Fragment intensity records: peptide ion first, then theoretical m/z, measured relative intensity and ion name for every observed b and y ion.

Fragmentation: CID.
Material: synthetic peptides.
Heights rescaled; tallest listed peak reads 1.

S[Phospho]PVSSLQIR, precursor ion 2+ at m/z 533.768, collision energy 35
	175.12; 0.070 (y1)
	265.06; 0.080 (b2)
	288.20; 0.140 (y2)
	364.13; 0.520 (b3)
	401.74; 0.100 (y7²⁺)
	416.26; 0.170 (y3)
	450.27; 0.040 (y8²⁺)
	451.16; 0.150 (b4)
	529.35; 0.050 (y4)
	616.38; 0.330 (y5)
	651.27; 0.020 (b6)
	703.41; 1.000 (y6)
	779.33; 0.040 (b7)
	802.48; 0.100 (y7)
	892.42; 0.040 (b8)

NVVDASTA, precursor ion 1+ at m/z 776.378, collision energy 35
	313.19; 0.077 (b3)
	428.21; 0.215 (b4)
	464.20; 0.200 (y5)
	499.25; 0.754 (b5)
	563.27; 0.323 (y6)
	586.28; 1.000 (b6)
	662.34; 0.015 (y7)
	687.33; 0.769 (b7)

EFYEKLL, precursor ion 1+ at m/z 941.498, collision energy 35
	373.28; 0.060 (y3)
	440.18; 0.030 (b3)
	502.32; 0.050 (y4)
	569.22; 0.170 (b4)
	665.39; 0.050 (y5)
	697.32; 0.210 (b5)
	810.40; 1.000 (b6)
	812.46; 0.020 (y6)

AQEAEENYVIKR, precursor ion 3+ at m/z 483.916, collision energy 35
	200.10; 0.150 (b2)
	329.15; 0.040 (b3)
	396.74; 0.020 (y6²⁺)
	400.18; 0.010 (b4)
	416.30; 0.010 (y3)
	461.26; 0.060 (y7²⁺)
	515.37; 0.010 (y4)
	525.78; 0.070 (y8²⁺)
	561.30; 0.230 (y9²⁺)
	625.82; 1.000 (y10²⁺)

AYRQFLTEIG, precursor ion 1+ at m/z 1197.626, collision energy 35
	391.21; 0.060 (b3)
	519.27; 0.040 (b4)
	666.34; 0.050 (b5)
	679.37; 0.020 (y6)
	779.42; 0.050 (b6)
	880.47; 0.080 (b7)
	963.53; 0.110 (y8)
	1009.51; 1.000 (b8)
	1122.59; 0.260 (b9)
	1126.59; 0.020 (y9)

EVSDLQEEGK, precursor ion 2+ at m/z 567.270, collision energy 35
	204.13; 0.200 (y2)
	229.12; 0.147 (b2)
	295.64; 0.032 (y5²⁺)
	316.15; 0.063 (b3)
	333.18; 0.232 (y3)
	352.18; 0.032 (y6²⁺)
	409.70; 0.021 (y7²⁺)
	431.18; 0.063 (b4)
	453.21; 0.811 (y8²⁺)
	462.22; 0.979 (y4)
	502.75; 0.095 (y9²⁺)
	544.26; 0.137 (b5)
	590.28; 1.000 (y5)
	672.32; 0.074 (b6)
	703.36; 0.379 (y6)
	801.36; 0.074 (b7)
	818.39; 0.253 (y7)
	905.42; 0.853 (y8)
	930.41; 0.053 (b8)
	987.43; 0.063 (b9)
	1004.49; 0.021 (y9)

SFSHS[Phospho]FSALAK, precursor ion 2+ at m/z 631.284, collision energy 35
	218.15; 0.100 (y2)
	235.11; 0.050 (b2)
	322.14; 0.020 (b3)
	331.23; 0.090 (y3)
	387.14; 0.020 (b6²⁺)
	402.27; 0.080 (y4)
	430.65; 0.030 (b7²⁺)
	459.20; 0.100 (b4)
	466.17; 0.050 (b8²⁺)
	470.72; 0.310 (y8²⁺)
	489.30; 0.130 (y5)
	514.23; 1.000 (y9²⁺)
	522.71; 0.030 (b9²⁺)
	558.23; 0.080 (b10²⁺)
	587.77; 0.250 (y10²⁺)
	626.20; 0.010 (b5)
	636.37; 0.040 (y6)
	773.27; 0.070 (b6)
	803.37; 0.190 (y7)
	860.30; 0.030 (b7)
	931.33; 0.060 (b8)
	940.43; 0.050 (y8)
	1027.46; 0.190 (y9)
	1044.42; 0.200 (b9)
	1115.46; 0.120 (b10)

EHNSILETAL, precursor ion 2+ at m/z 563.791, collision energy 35
	203.14; 0.097 (y2)
	304.19; 0.129 (y3)
	433.23; 0.210 (y4)
	462.72; 0.161 (b8²⁺)
	498.24; 1.000 (b9²⁺)
	499.27; 0.210 (y9²⁺)
	546.31; 0.387 (y5)
	581.27; 0.129 (b5)
	694.35; 0.226 (b6)
	823.39; 0.306 (b7)
	924.44; 0.194 (b8)
	995.48; 0.145 (b9)

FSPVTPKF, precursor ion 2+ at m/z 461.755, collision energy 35
	166.09; 0.040 (y1)
	235.11; 0.150 (b2)
	344.71; 1.000 (y6²⁺)
	379.22; 0.010 (b7²⁺)
	388.22; 0.030 (y7²⁺)
	391.23; 0.040 (y3)
	431.23; 0.030 (b4)
	492.28; 0.030 (y4)
	532.28; 0.020 (b5)
	591.35; 0.010 (y5)
	688.40; 0.290 (y6)
	757.42; 0.050 (b7)

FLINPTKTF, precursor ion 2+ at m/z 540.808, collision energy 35
	166.09; 0.101 (y1)
	248.64; 0.051 (y4²⁺)
	261.16; 0.544 (b2)
	267.13; 0.684 (y2)
	297.17; 0.013 (y5²⁺)
	354.19; 0.013 (y6²⁺)
	374.24; 0.152 (b3)
	395.23; 0.051 (y3)
	407.74; 1.000 (b7²⁺)
	410.73; 0.240 (y7²⁺)
	458.27; 0.240 (b8²⁺)
	467.27; 0.051 (y8²⁺)
	488.29; 0.354 (b4)
	496.28; 0.266 (y4)
	585.34; 0.025 (b5)
	593.33; 0.646 (y5)
	686.39; 0.051 (b6)
	707.37; 0.620 (y6)
	814.48; 0.342 (b7)
	820.46; 0.494 (y7)
	915.53; 0.240 (b8)
	933.54; 0.025 (y8)